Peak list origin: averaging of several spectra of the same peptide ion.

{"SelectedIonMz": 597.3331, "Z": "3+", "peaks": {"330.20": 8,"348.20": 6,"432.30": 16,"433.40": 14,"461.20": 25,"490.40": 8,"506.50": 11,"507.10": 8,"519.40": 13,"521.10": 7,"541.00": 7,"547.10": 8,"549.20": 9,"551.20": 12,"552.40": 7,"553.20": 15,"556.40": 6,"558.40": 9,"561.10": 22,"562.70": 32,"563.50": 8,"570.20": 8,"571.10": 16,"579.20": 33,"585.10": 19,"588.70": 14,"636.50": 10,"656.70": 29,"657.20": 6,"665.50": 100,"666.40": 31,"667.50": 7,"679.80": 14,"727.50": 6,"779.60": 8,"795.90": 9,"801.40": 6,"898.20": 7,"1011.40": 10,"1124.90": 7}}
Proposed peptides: {"ISFIPQDPILFSGTVR": 0.99}
Modifications: none; Molecular formula: C84H132N20O23; Matched intensity: 50%; Cleavages seen: 10 of 15; Protein match: ATP-binding cassette transporter abc4 (abc4, Q9P7V2); Location: 1289-1304; Order not fixed by the main ion series: I1-S2, P8-I9, G13-R16
Annotation:
b(3)-H2O: 330.20
b(3): 348.20
y(4): 432.30
b(4): 461.20
b(9)++: 506.50
y(5): 519.40
y(10)++: 553.20
b(5): 558.40
b(10)++: 562.70
b(11)++: 636.50
y(12)++: 665.50
b(12)++: 679.80
y(7): 779.60
y(14)++: 795.90
b(7): 801.40
b(9): 1011.40
b(10): 1124.90

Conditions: Sample: Schizosaccharomyces pombe. Tandem mass spectra were obtained by CID. Fragment masses are of low resolution, good to about 0.5 m/z.